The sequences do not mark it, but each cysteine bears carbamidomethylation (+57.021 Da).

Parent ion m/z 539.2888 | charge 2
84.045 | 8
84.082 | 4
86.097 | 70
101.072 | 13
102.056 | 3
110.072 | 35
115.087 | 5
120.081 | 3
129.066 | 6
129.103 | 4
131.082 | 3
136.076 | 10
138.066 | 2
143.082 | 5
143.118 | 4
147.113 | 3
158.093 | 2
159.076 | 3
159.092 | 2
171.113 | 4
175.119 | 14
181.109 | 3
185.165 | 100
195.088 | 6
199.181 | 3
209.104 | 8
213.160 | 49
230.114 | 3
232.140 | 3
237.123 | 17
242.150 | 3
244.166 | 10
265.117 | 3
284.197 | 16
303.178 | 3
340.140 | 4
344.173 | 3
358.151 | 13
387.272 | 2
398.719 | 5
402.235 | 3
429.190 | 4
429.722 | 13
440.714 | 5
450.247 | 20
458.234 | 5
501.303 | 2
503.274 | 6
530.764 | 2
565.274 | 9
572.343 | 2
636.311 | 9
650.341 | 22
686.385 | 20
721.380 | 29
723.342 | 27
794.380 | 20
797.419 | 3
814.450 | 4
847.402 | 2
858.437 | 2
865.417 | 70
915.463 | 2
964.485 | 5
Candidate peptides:
- LVAASADFAGR (firm)
PTMs: none | Molecular formula: C47H76N14O15 | Monoisotopic mass: 1076.5615 Da | Protein: YncI copper-binding domain-containing protein (Pden_4444, A1BAG4) | Taxon: Paracoccus denitrificans
Annotated peaks: 86.097 immonium L/I | 101.072 int AG-CO | 115.087 int AA-CO | 120.081 immonium F | 129.066 int AG | 131.082 int AS-CO | 143.082 int AA | 143.118 int VA-CO | 158.093 y1-NH3 | 159.076 int AS | 171.113 int VA | 175.119 y1 | 185.165 a2 | 213.160 b2 | 230.114 int AAS | 232.140 y2 | 242.150 int VAA | 284.197 b3 | 303.178 y3 | 450.247 y4 | 565.274 y5 | 636.311 y6 | 723.342 y7 | 794.380 y8 | 847.402 y9-H2O | 865.417 y9 | 964.485 y10
Probable second peptide in the scan: YGHAFAAWR [z=2] - 358.151 b3 | 429.190 b4 | 503.274 y4 | 650.341 y5 | 721.380 y6 | 858.437 y7 | 915.463 y8

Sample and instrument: The sample comes from Paracoccus denitrificans PD1222. Sample details: strain: PD1222; material: cells; time: mid-exponential phase; extract: SDS lysate, tryptic peptides (SP3). Protease: trypsin. Note that the instrument was Q Exactive.